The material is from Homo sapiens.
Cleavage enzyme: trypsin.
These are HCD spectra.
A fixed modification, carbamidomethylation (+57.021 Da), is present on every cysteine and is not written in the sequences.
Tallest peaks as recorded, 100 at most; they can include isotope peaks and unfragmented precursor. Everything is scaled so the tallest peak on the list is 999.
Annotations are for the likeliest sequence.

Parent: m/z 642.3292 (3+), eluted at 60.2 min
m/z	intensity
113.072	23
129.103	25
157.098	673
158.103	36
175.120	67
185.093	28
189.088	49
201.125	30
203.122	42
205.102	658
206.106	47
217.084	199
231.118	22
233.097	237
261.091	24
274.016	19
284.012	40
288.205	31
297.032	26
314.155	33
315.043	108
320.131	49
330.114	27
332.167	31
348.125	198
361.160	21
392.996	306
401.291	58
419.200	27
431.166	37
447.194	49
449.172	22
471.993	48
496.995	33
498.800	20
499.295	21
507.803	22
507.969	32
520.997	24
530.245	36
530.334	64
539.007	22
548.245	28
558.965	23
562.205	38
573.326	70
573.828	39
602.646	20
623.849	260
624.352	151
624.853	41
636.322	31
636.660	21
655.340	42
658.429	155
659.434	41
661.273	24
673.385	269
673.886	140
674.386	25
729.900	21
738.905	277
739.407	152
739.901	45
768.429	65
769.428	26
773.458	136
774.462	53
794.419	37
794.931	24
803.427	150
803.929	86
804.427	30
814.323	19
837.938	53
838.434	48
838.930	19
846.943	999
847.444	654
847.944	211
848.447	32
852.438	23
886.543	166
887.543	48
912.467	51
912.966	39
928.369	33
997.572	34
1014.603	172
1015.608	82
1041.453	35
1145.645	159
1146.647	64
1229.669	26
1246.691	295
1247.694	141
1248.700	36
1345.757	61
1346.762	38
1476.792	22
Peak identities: 175.120 [y1]; 189.088 [int(SE-CO)]; 201.125 [int(VT)]; 203.122 [int(MV-CO)]; 205.102 [a2]; 206.106 [a2+i]; 217.084 [int(SE)]; 231.118 [int(MV)]; 233.097 [b2]; 261.091 [int(EM)]; 288.205 [y2]; 314.155 [int(MVT-H2O)]; 320.131 [b3]; 330.114 [int(MSE-H2O)]; 332.167 [int(MVT)]; 348.125 [int(MSE)]; 361.160 [int(TMQ)]; 401.291 [y3]; 431.166 [b4-H2O]; 447.194 [int(SEMV)]; 449.172 [b4]; 498.800 [y8-H2O²⁺]; 499.295 [y8-NH3²⁺]; 507.803 [y8²⁺]; 530.334 [y4]; 562.205 [b5-H2O]; 573.326 [y9²⁺]; 573.828 [y9²⁺+i]; 623.849 [y10²⁺]; 624.352 [y10²⁺+i]; 624.853 [y10²⁺+2i]; 636.322 [parent-H2O³⁺]; 636.660 [parent-H2O³⁺+i]; 658.429 [y5]; 659.434 [y5+i]; 661.273 [b6-H2O]; 673.385 [y11²⁺]; 673.886 [y11²⁺+i]; 674.386 [y11²⁺+2i]; 729.900 [y12-H2O²⁺]; 738.905 [y12²⁺]; 739.407 [y12²⁺+i]; 773.458 [y6]; 774.462 [y6+i]; 794.419 [y13-H2O²⁺]; 803.427 [y13²⁺]; 803.929 [y13²⁺+i]; 804.427 [y13²⁺+2i]; 837.938 [y14-H2O²⁺]; 838.434 [y14-H2O²⁺+i]; 838.930 [y14-H2O²⁺+2i]; 846.943 [y14²⁺]; 847.444 [y14²⁺+i]; 847.944 [y14²⁺+2i]; 848.447 [y14²⁺+3i]; 886.543 [y7]; 887.543 [y7+i]; 912.467 [y15²⁺]; 912.966 [y15²⁺+i]; 997.572 [y8-NH3]; 1014.603 [y8]; 1015.608 [y8+i]; 1145.645 [y9]; 1146.647 [y9+i]; 1229.669 [y10-NH3]; 1246.691 [y10]; 1247.694 [y10+i]; 1248.700 [y10+2i]; 1345.757 [y11]; 1346.762 [y11+i]; 1476.792 [y12]
Candidates, best first:
1. TMSEMVTMQLDKELLR, probability 99%
Modifications: none
Formula: C80H141N21O27S3
Calculated monoisotopic mass: 1923.9468 Da
Intensity explained: 80%
Bonds covered: 15 of 15
Measured neutral mass: 1923.966 Da